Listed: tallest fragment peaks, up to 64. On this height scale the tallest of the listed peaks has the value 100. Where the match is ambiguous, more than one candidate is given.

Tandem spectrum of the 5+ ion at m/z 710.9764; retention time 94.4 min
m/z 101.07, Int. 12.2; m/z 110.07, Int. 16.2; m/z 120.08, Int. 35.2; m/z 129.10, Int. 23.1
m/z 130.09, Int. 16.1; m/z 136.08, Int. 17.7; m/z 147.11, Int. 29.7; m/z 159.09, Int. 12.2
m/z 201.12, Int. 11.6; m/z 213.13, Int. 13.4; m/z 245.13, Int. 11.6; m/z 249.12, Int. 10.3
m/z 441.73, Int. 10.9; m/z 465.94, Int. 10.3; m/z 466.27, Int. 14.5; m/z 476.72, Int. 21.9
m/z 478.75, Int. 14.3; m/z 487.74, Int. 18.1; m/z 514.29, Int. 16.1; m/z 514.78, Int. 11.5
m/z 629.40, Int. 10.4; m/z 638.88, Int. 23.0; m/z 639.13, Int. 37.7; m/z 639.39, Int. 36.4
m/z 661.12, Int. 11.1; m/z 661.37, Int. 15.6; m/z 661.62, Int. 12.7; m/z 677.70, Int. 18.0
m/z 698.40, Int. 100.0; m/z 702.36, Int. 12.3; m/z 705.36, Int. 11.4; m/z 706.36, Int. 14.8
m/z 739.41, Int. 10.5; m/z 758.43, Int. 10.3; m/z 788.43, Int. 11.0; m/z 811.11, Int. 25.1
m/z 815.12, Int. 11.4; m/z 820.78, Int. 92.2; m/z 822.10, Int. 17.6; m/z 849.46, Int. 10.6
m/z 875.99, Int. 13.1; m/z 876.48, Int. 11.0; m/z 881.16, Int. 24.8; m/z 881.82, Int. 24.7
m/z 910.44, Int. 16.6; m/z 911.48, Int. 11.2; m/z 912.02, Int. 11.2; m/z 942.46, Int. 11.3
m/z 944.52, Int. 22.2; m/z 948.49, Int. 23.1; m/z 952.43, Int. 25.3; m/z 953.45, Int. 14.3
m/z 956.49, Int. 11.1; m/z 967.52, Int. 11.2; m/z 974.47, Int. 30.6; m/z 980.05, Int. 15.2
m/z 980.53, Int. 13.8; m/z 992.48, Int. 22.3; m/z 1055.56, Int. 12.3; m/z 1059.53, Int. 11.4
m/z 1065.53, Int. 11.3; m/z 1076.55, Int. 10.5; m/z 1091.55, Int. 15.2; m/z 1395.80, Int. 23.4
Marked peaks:
- y1, 147.11
- y13, 1395.80
- y13^2, 698.40
- y13^3, 465.94
- y17^2, 875.99
- y19^2, 980.05
- y21^3, 739.41
- y22^3, 788.43
- y23^3, 820.78
- b10, 992.48
- b11, 1091.55
- y1-H2O, 129.10
- y1-NH3, 130.09
- b7-NH3, 702.36
- b10-H2O, 974.47
- b10-H2O^2, 487.74
- imm(Q), 101.07
- imm(H), 110.07
- imm(F), 120.08
- imm(W), 159.09
- y13^3 M+1, 466.27
What it could be:
  GPHLVQSDGTVPFWAHAGNAIPSADQIRIAPSLK - low
Precursor neutral mass: 3549.846 Da

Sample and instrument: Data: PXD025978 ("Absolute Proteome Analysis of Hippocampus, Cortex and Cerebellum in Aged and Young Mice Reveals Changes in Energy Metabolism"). Derived from Mus musculus. Conditions of this sample: strain: C57BL/10J; extract: SDS lysate, MED FASP LysC and trypsin digest. Proteins were cut into peptides with trypsin. The peptide ions were fragmented by HCD; the mass spectrometer was Q Exactive HF.